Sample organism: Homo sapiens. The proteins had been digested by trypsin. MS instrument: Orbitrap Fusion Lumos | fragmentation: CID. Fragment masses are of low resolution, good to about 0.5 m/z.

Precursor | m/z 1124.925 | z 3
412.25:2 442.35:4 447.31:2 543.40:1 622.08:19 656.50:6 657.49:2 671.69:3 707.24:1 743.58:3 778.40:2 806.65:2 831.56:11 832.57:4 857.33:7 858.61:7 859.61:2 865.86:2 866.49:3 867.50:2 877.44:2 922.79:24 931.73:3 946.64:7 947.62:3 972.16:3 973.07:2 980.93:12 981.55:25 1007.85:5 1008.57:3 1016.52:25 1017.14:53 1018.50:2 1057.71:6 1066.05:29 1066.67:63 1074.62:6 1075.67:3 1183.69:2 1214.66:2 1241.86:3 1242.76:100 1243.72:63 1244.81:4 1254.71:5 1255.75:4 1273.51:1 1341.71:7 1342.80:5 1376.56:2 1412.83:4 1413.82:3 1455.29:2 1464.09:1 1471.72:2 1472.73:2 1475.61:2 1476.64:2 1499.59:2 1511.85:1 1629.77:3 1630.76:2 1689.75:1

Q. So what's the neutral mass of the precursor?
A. Applying (m/z − 1.00728) × 3 yields 3371.753 Da.

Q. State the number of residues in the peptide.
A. The peptide has 30 residues.

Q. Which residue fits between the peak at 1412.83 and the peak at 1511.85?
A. The distance between the peaks is 99.02, which fits the residue mass of valine (V), 99.07.

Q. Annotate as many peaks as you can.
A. 447.31 = y2+ +AK(tmt), 831.56 = y6+, 946.64 = y7+ +D, 1074.62 = y9+ +GA, 1242.76 = y11+ +PA, 622.08 = y11++, 1341.71 = y12+ +V, 1412.83 = y13+ +A, 1511.85 = y14+ +V, 442.35 = b2+ +(tmt)-IV, 543.40 = b3+ +T, 656.50 = b4+ +I, 743.58 = b5+ +S, 858.61 = b6+ +D, 1183.69 = b9+ +PNN, 1254.71 = b10+ +A, 1629.77 = b14+, 931.73 = b16++ +TM, 980.93 = b17++ +V, 1016.52 = b18++ +A, 1066.05 = b19++ +V, 922.79 = b16-H2O++, 972.16 = b17-H2O++, 657.49 = b4+ isotope, 832.57 = y6+ isotope, 859.61 = b6+ isotope, 947.62 = y7+ isotope, 1075.67 = y9+ isotope, 1243.72 = y11+ isotope, 1255.75 = b10+ isotope, 1342.80 = y12+ isotope, 1413.82 = y13+ isotope, 1630.76 = b14+ isotope

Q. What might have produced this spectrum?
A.
- (tmt)-IVTISDPNNAGC(cam)SATMVAVPAGADPSTVAK(tmt) | 99%